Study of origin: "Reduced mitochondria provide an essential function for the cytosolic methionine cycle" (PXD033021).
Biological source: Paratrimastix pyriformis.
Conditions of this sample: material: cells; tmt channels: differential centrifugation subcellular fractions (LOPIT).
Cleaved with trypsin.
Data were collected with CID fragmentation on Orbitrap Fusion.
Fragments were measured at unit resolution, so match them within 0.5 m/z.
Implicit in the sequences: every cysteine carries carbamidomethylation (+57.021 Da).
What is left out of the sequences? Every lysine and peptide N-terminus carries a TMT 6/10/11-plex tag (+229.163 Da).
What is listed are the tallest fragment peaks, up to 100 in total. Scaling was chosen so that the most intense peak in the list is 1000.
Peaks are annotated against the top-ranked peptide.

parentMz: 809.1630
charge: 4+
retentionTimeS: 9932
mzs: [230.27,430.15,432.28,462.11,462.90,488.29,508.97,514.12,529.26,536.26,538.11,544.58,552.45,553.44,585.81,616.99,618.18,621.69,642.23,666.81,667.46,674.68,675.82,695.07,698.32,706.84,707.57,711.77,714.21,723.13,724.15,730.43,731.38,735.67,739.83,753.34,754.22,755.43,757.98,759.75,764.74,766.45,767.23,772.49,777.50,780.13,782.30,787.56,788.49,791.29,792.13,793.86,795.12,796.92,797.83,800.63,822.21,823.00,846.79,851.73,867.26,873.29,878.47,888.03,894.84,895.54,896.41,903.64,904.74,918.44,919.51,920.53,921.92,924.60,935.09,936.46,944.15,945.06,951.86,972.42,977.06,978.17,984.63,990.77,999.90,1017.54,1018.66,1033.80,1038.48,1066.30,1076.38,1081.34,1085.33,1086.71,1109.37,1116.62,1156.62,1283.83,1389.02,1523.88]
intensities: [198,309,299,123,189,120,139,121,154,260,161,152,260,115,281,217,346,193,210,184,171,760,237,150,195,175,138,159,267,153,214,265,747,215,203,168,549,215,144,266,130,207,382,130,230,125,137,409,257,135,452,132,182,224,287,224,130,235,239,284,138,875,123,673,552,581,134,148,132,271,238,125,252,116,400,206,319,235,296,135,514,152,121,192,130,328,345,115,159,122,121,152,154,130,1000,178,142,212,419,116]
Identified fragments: [(432.28, "y3+"), (488.29, "b2+"), (552.45, "y7++"), (616.99, "y8++"), (618.18, "y5+"), (731.38, "y10++"), (767.23, "b12++"), (787.56, "b5+ or y11++"), (851.73, "y12++"), (878.47, "b14-H2O++ or y21+++"), (894.84, "y13++"), (918.44, "b6+"), (935.09, "b15-H2O++"), (944.15, "b15++"), (951.86, "y14++"), (1017.54, "b7+"), (1066.30, "b17++"), (1109.37, "y17++")]
Proposed peptide: EELADMVGEEISQLIDEQKGEEQR
P(correct): 99%
PTMs: only the fixed ones
Elemental formula: C130[13C]8H227N33[15N]2O51S
Monoisotopic mass: 3232.6175 Da
Precursor error: +1.7 ppm
Taxon: Paratrimastix pyriformis
Observed mass: 3232.623 Da
Order not fixed by the main ion series: E1-E2, L3-M6, G8-E10, Q13-L14, Q18-K19, G20-E21, E22-R24